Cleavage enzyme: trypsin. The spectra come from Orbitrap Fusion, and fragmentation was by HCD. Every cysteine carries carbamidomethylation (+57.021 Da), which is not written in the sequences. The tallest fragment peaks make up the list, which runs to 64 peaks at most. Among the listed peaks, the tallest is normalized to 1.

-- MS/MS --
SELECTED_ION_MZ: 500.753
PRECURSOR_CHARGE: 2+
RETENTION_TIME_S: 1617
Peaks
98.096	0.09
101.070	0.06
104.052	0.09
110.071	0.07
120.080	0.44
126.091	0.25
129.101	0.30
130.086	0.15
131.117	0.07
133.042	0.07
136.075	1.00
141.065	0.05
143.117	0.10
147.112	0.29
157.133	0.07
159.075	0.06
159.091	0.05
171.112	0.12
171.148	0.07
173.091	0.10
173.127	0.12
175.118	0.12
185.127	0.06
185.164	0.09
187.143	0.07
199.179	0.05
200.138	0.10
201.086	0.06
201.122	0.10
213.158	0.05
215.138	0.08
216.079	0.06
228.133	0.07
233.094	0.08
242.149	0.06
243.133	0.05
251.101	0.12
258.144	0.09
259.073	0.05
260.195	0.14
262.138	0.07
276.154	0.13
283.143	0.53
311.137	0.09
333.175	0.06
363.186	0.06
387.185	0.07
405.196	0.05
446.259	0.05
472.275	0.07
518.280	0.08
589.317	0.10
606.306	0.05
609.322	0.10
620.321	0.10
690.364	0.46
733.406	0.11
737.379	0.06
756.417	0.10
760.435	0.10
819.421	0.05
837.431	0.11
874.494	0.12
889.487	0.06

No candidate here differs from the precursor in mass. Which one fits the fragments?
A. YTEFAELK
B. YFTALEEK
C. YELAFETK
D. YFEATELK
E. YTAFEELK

Answer: B

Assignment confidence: confident
Ions assigned: imm F at 120.080 | y1-H2O at 129.101 | y1-NH3 at 130.086 | imm Y at 136.075 | y1 at 147.112 | AL-CO internal at 157.133 | TA internal at 173.091 | AL internal at 185.127 | LE-CO internal at 215.138 | LE internal at 243.133 | y2-H2O at 258.144 | y2 at 276.154 | a2 at 283.143 | b2 at 311.137 | y3-H2O at 387.185 | y3 at 405.196 | y4 at 518.280 | y5 at 589.317 | y6 at 690.364 | y7-H2O at 819.421 | y7 at 837.431